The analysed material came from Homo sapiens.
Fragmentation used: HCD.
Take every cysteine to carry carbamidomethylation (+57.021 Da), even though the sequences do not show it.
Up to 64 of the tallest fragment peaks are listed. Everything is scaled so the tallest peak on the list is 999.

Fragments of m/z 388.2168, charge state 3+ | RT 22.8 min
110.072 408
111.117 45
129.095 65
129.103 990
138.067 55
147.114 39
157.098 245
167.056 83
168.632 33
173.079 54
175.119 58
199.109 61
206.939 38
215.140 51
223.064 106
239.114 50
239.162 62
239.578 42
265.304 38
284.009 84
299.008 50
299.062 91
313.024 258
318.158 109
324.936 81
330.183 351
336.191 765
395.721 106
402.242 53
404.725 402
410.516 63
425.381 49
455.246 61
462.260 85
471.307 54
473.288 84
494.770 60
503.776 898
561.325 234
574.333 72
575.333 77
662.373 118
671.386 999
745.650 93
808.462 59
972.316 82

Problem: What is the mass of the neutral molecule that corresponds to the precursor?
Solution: Multiplying (m/z − 1.00728) by 3 gives a neutral mass of 1161.629 Da.

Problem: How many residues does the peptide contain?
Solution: Residue count: 11.

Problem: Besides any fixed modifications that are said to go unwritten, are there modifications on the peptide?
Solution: None.

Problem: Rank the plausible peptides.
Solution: GVPTHPTALNR - 99%

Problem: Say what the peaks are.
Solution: 671.386 -> y6; 129.103 -> a2; 503.776 -> y9^2+; 110.072 -> immonium H; 404.725 -> y7^2+; 157.098 -> b2; 395.721 -> y7-H2O^2+; 473.288 -> y4; 574.333 -> y5; 199.109 -> PT internal; 455.246 -> y8^2+; 494.770 -> b10^2+; 175.119 -> y1; 402.242 -> y3; 239.114 -> TH internal